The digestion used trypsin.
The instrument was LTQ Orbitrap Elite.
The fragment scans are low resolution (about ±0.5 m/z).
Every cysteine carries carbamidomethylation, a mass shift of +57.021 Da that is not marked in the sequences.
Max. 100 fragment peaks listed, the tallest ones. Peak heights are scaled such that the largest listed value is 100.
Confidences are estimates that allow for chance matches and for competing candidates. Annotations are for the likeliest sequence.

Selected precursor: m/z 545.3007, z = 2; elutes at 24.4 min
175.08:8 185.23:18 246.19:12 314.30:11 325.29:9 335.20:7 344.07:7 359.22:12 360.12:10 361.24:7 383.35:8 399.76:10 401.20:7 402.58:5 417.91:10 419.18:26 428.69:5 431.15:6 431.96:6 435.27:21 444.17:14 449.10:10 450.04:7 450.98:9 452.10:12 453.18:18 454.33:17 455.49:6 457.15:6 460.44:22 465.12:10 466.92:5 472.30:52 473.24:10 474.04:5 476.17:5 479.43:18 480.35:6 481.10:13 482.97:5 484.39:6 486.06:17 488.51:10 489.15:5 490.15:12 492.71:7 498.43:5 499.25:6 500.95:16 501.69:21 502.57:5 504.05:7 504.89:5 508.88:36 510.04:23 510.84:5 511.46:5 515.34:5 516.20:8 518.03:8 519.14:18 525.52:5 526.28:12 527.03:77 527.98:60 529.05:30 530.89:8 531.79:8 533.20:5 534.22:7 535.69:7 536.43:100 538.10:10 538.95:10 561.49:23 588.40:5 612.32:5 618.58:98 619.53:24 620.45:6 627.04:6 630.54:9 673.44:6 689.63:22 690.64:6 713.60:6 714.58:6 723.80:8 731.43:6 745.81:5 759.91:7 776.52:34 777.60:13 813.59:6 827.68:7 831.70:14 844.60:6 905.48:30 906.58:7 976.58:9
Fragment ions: y_1 = 175.08 | y_2 = 246.19 | y_3 = 359.22 | y_4 = 460.44 | y_5 = 561.49 | y_6 = 618.58 | y_7 = 689.63 | y_8 = 776.52 | y_9 = 905.48 | y_10 = 976.58 | b_2 = 185.23 | b_3 = 314.30 | b_4 = 401.20 | b_5 = 472.30 | b_7 = 630.54 | b_8 = 731.43 | b_9 = 844.60 | b_4-H2O = 383.35 | b_6-H2O = 511.46 | b_7-H2O = 612.32 | precursor-H2O++ = 536.43 | b_5 isotope = 473.24 | y_6 isotope = 619.53 | y_7 isotope = 690.64 | y_8 isotope = 777.60 | y_9 isotope = 906.58
Likeliest peptide: IAESAGTTLAR (very strong)
Mass error: +3.9 ppm; Stretches of unproven order: none